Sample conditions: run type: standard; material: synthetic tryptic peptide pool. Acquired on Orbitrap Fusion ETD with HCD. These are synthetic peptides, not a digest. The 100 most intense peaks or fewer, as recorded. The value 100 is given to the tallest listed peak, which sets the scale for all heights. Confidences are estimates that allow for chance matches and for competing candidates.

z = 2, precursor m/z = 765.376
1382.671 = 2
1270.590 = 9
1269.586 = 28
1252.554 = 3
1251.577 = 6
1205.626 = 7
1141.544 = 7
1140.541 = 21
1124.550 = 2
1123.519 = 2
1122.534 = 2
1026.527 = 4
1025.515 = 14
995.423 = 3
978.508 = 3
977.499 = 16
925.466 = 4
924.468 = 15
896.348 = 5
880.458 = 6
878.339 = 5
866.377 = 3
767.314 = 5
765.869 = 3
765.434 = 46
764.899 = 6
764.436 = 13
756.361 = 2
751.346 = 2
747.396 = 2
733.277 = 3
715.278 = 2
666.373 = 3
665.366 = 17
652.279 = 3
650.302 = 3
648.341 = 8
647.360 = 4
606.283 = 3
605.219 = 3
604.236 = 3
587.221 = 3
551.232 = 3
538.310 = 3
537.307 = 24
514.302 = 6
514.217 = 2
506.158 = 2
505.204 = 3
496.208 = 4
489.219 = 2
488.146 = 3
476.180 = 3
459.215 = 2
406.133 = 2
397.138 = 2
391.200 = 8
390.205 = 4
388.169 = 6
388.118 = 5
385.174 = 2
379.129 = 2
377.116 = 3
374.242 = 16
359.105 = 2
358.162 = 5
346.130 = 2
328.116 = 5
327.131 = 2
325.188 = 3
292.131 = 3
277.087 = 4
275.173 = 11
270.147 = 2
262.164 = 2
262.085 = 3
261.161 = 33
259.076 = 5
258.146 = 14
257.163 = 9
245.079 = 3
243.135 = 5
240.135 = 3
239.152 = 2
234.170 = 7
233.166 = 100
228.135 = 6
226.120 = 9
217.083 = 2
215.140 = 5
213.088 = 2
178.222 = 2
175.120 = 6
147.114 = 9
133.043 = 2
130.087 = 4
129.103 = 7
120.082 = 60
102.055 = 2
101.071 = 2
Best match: FLEDTC[Carbamidomethyl]VQYVQK (confidence 0.99)
Modifications: carbamidomethylation on C6
Intensity explained: 70%
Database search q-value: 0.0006
Precursor neutral mass: 1528.737 Da
Specificity: one end was not made by the enzyme
Fragment annotation: a2 233.17 | imm F 120.08 | b2 261.16 | y10 1269.59 | y4 537.31 | y9 1140.54 | y5 665.37 | y3 374.24 | y7 924.47 | y2-17 258.15 | y8 1025.52 | y2 275.17 | y2-18 257.16 | y10 13C 1270.59 | y1 147.11 | y5-17 648.34 | int(VQY) 391.20 | y9 13C 1141.54 | y1-18 129.10 | a2 13C 234.17 | int(VQ) 228.14 | int(C[Carbamidomethyl]VQ) 388.17 | y10-18 1251.58 | int(LED) 358.16 | int(LE-28) 215.14 | int(LE) 243.14 | int(EDT-18) 328.12 | y7 13C 925.47 | y8 13C 1026.53 | y1-17 130.09 | b3 390.21 | int(ED) 245.08 | int(QY) 292.13 | int(C[Carbamidomethyl]VQY) 551.23 | y4 13C 538.31 | y10-17 1252.55 | int(TC[Carbamidomethyl]) 262.09 | y5 13C 666.37 | int(DTC[Carbamidomethyl]V) 476.18 | b5 606.28 | int(DTC[Carbamidomethyl]) 377.12 | y11 1382.67 | imm Q 101.07 | imm E 102.06 | imm C(cam) 133.04 | int(DT) 217.08 | int(TC[Carbamidomethyl]VQ) 489.22 | int(DTC[Carbamidomethyl]-18) 359.11 | int(EDT) 346.13 | y9-18 1122.53 | int(EDTC[Carbamidomethyl]) 506.16 | b2 13C 262.16 | int(LEDT) 459.22 | y9-17 1123.52